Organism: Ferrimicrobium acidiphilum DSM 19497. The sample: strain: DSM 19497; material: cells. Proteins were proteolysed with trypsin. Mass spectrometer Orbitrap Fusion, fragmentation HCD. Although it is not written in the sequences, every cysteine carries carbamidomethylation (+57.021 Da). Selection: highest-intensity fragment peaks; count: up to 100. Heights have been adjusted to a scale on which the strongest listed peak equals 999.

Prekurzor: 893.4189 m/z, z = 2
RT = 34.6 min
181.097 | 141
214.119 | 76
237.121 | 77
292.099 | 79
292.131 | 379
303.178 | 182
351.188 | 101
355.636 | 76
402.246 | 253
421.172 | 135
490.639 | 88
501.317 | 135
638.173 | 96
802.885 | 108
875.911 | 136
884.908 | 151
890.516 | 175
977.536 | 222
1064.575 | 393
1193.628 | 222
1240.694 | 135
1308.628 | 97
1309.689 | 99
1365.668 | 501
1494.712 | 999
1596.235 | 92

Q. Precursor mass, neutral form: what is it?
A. 1784.823 Da, which is the difference m/z − 1.00728 multiplied by 2.

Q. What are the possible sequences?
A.
#1 YQEGDESSFELVVAGR: 0.99

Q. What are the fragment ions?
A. 303.178 -> y3 | 402.246 -> y4 | 501.317 -> y5 | 890.516 -> y8 | 977.536 -> y9 | 1064.575 -> y10 | 1193.628 -> y11 | 1365.668 -> y13 | 1494.712 -> y14 | 292.131 -> b2 | 421.172 -> b3 | 802.885 -> y15-H2O 2+ | 884.908 -> precursor-NH3 2+